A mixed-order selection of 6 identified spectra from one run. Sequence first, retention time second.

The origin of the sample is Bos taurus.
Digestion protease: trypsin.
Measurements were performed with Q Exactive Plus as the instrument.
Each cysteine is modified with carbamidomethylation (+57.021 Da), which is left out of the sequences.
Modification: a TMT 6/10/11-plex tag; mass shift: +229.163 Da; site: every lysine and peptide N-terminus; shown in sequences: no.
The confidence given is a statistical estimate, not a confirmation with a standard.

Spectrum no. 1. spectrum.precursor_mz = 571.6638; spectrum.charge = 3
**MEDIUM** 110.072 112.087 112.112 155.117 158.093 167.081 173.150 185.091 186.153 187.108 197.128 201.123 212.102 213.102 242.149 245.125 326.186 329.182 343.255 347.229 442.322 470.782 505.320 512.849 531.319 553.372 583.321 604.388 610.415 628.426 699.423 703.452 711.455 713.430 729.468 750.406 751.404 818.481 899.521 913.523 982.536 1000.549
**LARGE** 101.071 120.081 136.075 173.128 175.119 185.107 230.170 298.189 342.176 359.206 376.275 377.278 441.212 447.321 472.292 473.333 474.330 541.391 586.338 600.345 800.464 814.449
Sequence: ELNLDVSIQLPSR
ID confidence: 98%
Peaks accounted for: imm. Q 101.07 | imm. R-NH3 112.09 | y1-NH3 158.09 | y1 175.12 | cleaved tag 230.17 | y2-NH3 245.13 | int SIQ 329.18 | y3-NH3 342.18 | b2 472.29 | y5-NH3 583.32 | b3 586.34 | y5 600.35 | b4 699.42 | y6 713.43 | y7 800.46 | b5 814.45 | y8 899.52 | b6 913.52 | b7-H2O 982.54 | b7 1000.55
Recorded at 87.0 min

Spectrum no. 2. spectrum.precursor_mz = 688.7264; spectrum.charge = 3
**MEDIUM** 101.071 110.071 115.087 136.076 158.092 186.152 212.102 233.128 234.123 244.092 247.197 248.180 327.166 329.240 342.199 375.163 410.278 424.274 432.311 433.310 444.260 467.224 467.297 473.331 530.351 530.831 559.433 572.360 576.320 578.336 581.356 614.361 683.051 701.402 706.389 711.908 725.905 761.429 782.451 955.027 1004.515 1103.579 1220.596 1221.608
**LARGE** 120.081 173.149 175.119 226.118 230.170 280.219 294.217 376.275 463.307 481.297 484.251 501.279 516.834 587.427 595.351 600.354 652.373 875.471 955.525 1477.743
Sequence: KPYNVENFIPQTR
ID confidence: 99%
Peaks accounted for: imm. Q 101.07 | imm. F 120.08 | imm. Y 136.08 | y1-NH3 158.09 | y1 175.12 | int PQ 226.12 | cleaved tag 230.17 | int EN 244.09 | b1²⁺ 294.22 | int PQT 327.17 | int PYN 375.16 | b3²⁺ 424.27 | b4²⁺ 481.30 | y4-NH3 484.25 | y4 501.28 | b5²⁺ 530.83 | a1 559.43 | b1 587.43 | b6²⁺ 595.35 | y5 614.36 | b7²⁺ 652.37 | precursor-NH3³⁺ 683.05 | b8²⁺ 725.91 | y6 761.43 | b9²⁺ 782.45 | y7 875.47 | y8 1004.52 | y9 1103.58 | y12 1477.74
Recorded at 70.2 min

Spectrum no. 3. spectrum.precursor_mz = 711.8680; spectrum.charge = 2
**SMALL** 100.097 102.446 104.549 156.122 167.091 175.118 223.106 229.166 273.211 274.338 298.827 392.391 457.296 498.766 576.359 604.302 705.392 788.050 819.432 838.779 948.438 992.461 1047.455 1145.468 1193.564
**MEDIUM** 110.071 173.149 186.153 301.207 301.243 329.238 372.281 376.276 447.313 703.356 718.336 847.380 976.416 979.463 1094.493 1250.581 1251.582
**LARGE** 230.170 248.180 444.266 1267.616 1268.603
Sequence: VDCNEEAK
ID confidence: 99%
Peaks accounted for: cleaved tag 230.17 | a1 301.24 | b1 329.24 | y1 376.28 | b2 444.27 | y2 447.31 | y3 576.36 | b3 604.30 | precursor-NH3²⁺ 703.36 | y4 705.39 | b4 718.34 | y5 819.43 | b5 847.38 | b6 976.42 | y6 979.46 | b7 1047.46 | y7 1094.49
Recorded at 42.9 min

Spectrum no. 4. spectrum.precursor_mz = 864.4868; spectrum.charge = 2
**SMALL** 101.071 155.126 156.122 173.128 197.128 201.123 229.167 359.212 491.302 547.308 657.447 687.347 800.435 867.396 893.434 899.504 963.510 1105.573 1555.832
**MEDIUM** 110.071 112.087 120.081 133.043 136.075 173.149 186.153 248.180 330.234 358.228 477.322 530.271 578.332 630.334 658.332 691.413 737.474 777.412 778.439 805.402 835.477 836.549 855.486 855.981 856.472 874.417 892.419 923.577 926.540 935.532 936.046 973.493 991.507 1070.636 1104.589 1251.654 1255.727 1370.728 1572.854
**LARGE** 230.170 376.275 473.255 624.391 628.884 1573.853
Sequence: QDGQFSVLFTK
ID confidence: 99%
Peaks accounted for: imm. Q 101.07 | imm. F 120.08 | cleaved tag 230.17 | a1 330.23 | b1 358.23 | y1 376.28 | b2 473.26 | y2 477.32 | b3 530.27 | y3 624.39 | b4 658.33 | y4 737.47 | a5 777.41 | b5 805.40 | y5 836.55 | precursor-H2O²⁺ 855.49 | precursor-NH3²⁺ 855.98 | b6-H2O 874.42 | y6 923.58 | a7 963.51 | b7-H2O 973.49 | b7 991.51 | y7 1070.64 | b8 1104.59 | b9 1251.65 | y9 1255.73 | y10 1370.73
Recorded at 84.5 min

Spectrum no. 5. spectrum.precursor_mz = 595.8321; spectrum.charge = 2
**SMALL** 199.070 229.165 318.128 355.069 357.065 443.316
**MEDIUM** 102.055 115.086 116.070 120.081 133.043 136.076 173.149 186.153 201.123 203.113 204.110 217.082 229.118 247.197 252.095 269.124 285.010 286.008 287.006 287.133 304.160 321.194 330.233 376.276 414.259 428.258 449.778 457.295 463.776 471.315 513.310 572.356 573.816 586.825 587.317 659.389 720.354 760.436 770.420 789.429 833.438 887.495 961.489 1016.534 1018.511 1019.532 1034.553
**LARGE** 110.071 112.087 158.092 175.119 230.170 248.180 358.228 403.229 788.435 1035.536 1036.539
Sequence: QLTSEVER
ID confidence: 99%
Peaks accounted for: imm. E 102.06 | imm. R-NH3 112.09 | y1-NH3 158.09 | y1 175.12 | cleaved tag 230.17 | y2-NH3 287.13 | y2 304.16 | int TSE 318.13 | a1 330.23 | b1 358.23 | y3 403.23 | a2 443.32 | b2 471.32 | b3 572.36 | precursor-H2O²⁺ 586.83 | precursor-NH3²⁺ 587.32 | b4 659.39 | y6 720.35 | a5 760.44 | b5-H2O 770.42 | b5 788.44 | y7 833.44 | b6 887.50 | b7 1016.53
Recorded at 46.0 min

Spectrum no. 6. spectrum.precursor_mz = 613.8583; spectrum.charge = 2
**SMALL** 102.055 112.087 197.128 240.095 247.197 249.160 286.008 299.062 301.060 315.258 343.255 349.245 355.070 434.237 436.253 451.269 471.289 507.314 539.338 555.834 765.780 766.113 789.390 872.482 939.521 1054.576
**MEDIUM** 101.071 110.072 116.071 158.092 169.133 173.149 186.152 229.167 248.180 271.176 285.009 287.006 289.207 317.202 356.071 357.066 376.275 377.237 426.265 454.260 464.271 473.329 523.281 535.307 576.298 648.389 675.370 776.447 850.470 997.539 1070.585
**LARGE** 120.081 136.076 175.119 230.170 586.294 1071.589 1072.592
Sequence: FSALQYLR
ID confidence: 99%
Peaks accounted for: imm. Q 101.07 | imm. R-NH3 112.09 | imm. F 120.08 | imm. Y 136.08 | y1-NH3 158.09 | y1 175.12 | cleaved tag 230.17 | y2-NH3 271.18 | a1 349.25 | b1 377.24 | y3-NH3 434.24 | y3 451.27 | b2 464.27 | a3 507.31 | b3 535.31 | b4 648.39 | b5 776.45 | y7 850.47 | b6 939.52
Recorded at 81.7 min